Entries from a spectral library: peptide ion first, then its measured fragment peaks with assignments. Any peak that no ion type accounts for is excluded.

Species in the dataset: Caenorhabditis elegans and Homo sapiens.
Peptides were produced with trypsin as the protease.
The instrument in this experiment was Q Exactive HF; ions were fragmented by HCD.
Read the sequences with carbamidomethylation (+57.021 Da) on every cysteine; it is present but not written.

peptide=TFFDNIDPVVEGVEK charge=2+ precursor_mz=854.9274
BEGIN PEAKS
1. {120.0812, 400} "imm. F"
2. {129.1027, 43} "y(1)-H2O"
3. {130.0862, 21} "y(1)-NH3"
4. {147.1131, 43} "y(1)"
5. {169.1339, 49} "PV-CO internal"
6. {197.1291, 78} "PV internal"
7. {200.1395, 48} "NI-CO internal"
8. {201.1227, 15} "ID-CO internal"
9. {221.1288, 1000} "a(2)"
10. {228.1341, 41} "NI internal"
11. {229.1190, 26} "ID internal"
12. {230.0776, 60} "DN internal"
13. {231.1132, 22} "b(2)-H2O"
14. {235.1069, 34} "FD-CO internal"
15. {249.1236, 462} "b(2)"
16. {258.1453, 88} "y(2)-H2O"
17. {263.1030, 100} "FD internal"
18. {267.1503, 60} "FF-CO internal"
19. {276.1555, 97} "y(2)"
20. {286.1396, 46} "VEG internal"
21. {295.1440, 30} "FF internal"
22. {296.1974, 70} "PVV internal"
23. {312.1546, 94} "DPV internal"
24. {343.1607, 55} "DNI internal"
25. {357.2173, 16} "y(3)-H2O"
26. {375.2254, 29} "y(3)"
27. {377.1459, 172} "FDN internal"
28. {385.2093, 27} "VVEG internal"
29. {396.1906, 38} "b(3)"
30. {410.1708, 45} "FFD internal"
31. {411.2235, 52} "DPVV internal"
32. {415.1797, 28} "EGVE internal"
33. {425.2401, 69} "IDPV internal"
34. {428.7437, 19} "y(8)²⁺"
35. {432.2454, 260} "y(4)"
36. {458.1923, 20} "DNID internal"
37. {482.2622, 68} "PVVEG internal"
38. {490.2305, 32} "FDNI internal"
39. {493.2102, 20} "b(4)-H2O"
40. {511.2186, 65} "b(4)"
41. {524.2155, 15} "FFDN internal"
42. {543.2817, 46} "y(5)-H2O"
43. {561.2886, 256} "y(5)"
44. {581.3289, 60} "PVVEGV internal"
45. {607.2573, 28} "b(5)-H2O"
46. {608.2351, 67} "b(5)-NH3"
47. {625.2636, 31} "b(5)"
48. {660.3580, 201} "y(6)"
49. {720.3376, 18} "b(6)-H2O"
50. {721.3267, 16} "b(6)-NH3"
51. {738.3521, 25} "b(6)"
52. {759.4299, 28} "y(7)"
53. {838.4689, 22} "y(8)-H2O"
54. {971.5063, 355} "y(9)"
55. {1084.5925, 74} "y(10)"
56. {1198.6281, 75} "y(11)"
57. {1313.6537, 90} "y(12)"
58. {1460.7137, 60} "y(13)"
END PEAKS
Confidence: firm

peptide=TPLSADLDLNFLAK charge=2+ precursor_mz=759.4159
BEGIN PEAKS
1. {120.0811, 970} "imm. F"
2. {129.1025, 532} "y(1)-H2O"
3. {130.0866, 265} "y(1)-NH3"
4. {147.1128, 636} "y(1)"
5. {171.1129, 1000} "a(2)"
6. {181.0977, 68} "b(2)-H2O"
7. {183.1494, 878} "PL-CO internal"
8. {185.1290, 78} "LA internal"
9. {199.1079, 935} "b(2)"
10. {200.1395, 78} "y(2)-H2O"
11. {201.1236, 418} "y(2)-NH3"
12. {211.1444, 540} "PL internal"
13. {218.1502, 478} "y(2)"
14. {228.1343, 114} "LN internal"
15. {229.1182, 86} "DL internal"
16. {234.1242, 111} "NF-CO internal"
17. {261.1595, 75} "FL internal"
18. {262.1190, 80} "NF internal"
19. {274.1024, 103} "SAD internal"
20. {280.1662, 130} "PLS-H2O internal"
21. {294.1815, 375} "b(3)-H2O"
22. {298.1766, 188} "PLS internal"
23. {312.1920, 459} "b(3)"
24. {331.2332, 234} "y(3)"
25. {343.1613, 113} "DLN internal"
26. {344.1471, 77} "DLD internal"
27. {375.2049, 163} "LNF internal"
28. {381.2120, 137} "b(4)-H2O"
29. {387.1860, 83} "LSAD internal"
30. {399.2251, 189} "b(4)"
31. {452.2516, 80} "b(5)-H2O"
32. {478.3048, 216} "y(4)"
33. {490.2304, 101} "DLNF internal"
34. {585.2900, 183} "b(6)"
35. {592.3482, 219} "y(5)"
36. {705.4315, 241} "y(6)"
37. {708.8922, 137} "y(13)²⁺"
38. {813.4092, 231} "b(8)"
39. {820.4590, 180} "y(7)"
40. {926.4948, 103} "b(9)"
41. {933.5469, 196} "y(8)"
42. {1040.5315, 66} "b(10)"
43. {1048.5708, 285} "y(9)"
44. {1119.6072, 266} "y(10)"
45. {1206.6362, 597} "y(11)"
46. {1319.7266, 241} "y(12)"
END PEAKS
Confidence: firm